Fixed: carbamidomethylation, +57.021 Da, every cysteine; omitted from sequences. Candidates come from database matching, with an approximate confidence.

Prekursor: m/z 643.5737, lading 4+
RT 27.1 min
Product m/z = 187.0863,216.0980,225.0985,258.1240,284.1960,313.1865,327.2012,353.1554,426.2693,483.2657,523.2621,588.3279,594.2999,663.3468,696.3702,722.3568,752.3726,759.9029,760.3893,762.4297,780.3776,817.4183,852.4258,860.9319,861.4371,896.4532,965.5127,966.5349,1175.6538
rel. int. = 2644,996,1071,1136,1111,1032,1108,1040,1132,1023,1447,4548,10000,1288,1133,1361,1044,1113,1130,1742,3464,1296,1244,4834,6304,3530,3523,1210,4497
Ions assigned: [(216.0980, "int SQ"), (225.0985, "b2"), (258.1240, "int AW"), (353.1554, "b3"), (483.2657, "y8^2"), (523.2621, "b5"), (588.3279, "y10^2"), (594.2999, "b6"), (759.9029, "y13^2"), (780.3776, "b7"), (817.4183, "y14^2"), (860.9319, "y15^2"), (861.4371, "y15^2 M+1"), (896.4532, "y16^2"), (965.5127, "y8"), (1175.6538, "y10")]
Interpretation: HSQIGAWASDQSQPLPDRHALEK
Estimated confidence: 99%
Runners-up: none
Mods: none | Elemental formula: C111H171N35O36 | Monoisotopic mass: 2570.2626 Da | Mass error: +1.2 ppm | Source protein: Pyridoxine/pyridoxamine 5'-phosphate oxidase (pdxH, B8H292) | Neutral mass: 2570.266 Da | Residues whose order the peaks leave open: H1-S2, I4-G5, Q11-Q13, P14-L15, P16-K23

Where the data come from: The sample under study is from Caulobacter vibrioides. The study maps protein interaction partners of the cell-division regulator DipM and its autolysin targets in Caulobacter crescentus by crosslinking co-immunoprecipitation and mass spectrometry. These runs belong to the SdpA-FLAG bait experiment, in which the FLAG-tagged lytic transglycosylase SdpA is compared with an untagged SdpA control strain. Sample conditions: strain: NA1000 derivative; material: cells; extract: anti-FLAG co-immunoprecipitation after formaldehyde crosslinking. Protease: trypsin. Instrument = Q Exactive Plus; fragmentation = HCD.